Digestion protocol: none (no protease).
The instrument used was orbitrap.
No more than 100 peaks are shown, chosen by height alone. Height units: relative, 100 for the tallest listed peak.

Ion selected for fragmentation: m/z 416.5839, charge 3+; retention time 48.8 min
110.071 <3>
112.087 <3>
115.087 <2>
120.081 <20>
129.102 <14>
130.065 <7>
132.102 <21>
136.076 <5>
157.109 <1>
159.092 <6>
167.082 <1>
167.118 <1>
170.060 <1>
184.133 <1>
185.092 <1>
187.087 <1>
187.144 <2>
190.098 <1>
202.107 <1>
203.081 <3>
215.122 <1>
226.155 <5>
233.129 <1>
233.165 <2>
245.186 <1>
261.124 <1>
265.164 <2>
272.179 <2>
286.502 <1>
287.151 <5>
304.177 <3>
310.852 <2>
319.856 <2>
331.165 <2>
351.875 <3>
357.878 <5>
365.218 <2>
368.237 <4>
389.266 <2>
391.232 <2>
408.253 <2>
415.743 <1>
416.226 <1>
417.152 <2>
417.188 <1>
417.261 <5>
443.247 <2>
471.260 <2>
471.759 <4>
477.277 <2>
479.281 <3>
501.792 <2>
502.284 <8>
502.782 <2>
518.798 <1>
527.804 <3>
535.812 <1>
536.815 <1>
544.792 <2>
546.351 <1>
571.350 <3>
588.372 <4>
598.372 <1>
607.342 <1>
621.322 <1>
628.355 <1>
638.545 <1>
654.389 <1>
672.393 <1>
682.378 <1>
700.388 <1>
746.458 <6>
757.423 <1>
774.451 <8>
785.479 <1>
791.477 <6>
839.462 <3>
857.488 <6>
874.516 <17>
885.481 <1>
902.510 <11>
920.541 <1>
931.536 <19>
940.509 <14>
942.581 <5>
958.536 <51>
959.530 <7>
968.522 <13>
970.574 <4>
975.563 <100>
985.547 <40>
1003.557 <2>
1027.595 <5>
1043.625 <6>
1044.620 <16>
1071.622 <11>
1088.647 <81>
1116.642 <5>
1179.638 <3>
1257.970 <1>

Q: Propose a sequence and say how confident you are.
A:
- FRKRWQTLL (very high, 99%)

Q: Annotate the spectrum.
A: imm(R-NH3) at 112.087 | imm(F) at 120.081 | y1 at 132.102 | imm(W) at 159.092 | y2 at 245.186 | b2-NH3 at 287.151 | b2 at 304.177 | b6-NH3²⁺ at 443.247 | b7²⁺ at 502.284 | b7²⁺ iso1 at 502.782 | b4-NH3 at 571.350 | b4 at 588.372 | a5 at 746.458 | b5-NH3 at 757.423 | b5 at 774.451 | a6 at 874.516 | b6-NH3 at 885.481 | b6 at 902.510 | a7 at 975.563 | b7-H2O at 985.547 | b7 at 1003.557 | a8 at 1088.647 | b8 at 1116.642

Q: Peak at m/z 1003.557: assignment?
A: The ion observed at m/z 1003.557 is b7. It represents the first 7 residues (FRKRWQT), charge 1+.